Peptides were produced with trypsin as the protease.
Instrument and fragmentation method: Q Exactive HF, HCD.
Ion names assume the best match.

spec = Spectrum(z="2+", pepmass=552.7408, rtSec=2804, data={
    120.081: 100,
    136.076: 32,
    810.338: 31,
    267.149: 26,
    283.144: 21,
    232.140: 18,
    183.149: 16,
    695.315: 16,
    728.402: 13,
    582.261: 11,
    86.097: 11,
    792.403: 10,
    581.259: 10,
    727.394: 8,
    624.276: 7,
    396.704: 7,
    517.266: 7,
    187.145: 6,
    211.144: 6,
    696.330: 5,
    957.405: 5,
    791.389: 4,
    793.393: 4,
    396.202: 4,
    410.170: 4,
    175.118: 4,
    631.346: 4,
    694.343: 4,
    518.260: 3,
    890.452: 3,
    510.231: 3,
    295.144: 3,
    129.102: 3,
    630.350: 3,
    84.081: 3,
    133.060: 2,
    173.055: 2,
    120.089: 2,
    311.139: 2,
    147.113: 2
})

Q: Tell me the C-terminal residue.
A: Residue: arginine (R).

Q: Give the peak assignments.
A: 175.118 = y1 +R | 232.140 = y2 +G | 510.231 = y4 +YD | 624.276 = y5 +N | 695.315 = y6 +A | 810.338 = y7 +D | 957.405 = y8 +F | 295.144 = b2 +FF | 410.170 = b3 +D | 267.149 = a2 | 173.055 = internal-DG | 120.081 = imm. F | 136.076 = imm. Y

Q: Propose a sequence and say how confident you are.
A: FFDANYDGR
Probability: 99%

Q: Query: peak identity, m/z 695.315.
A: m/z 695.315: y6, the last 6 residues (ANYDGR), charge 1+.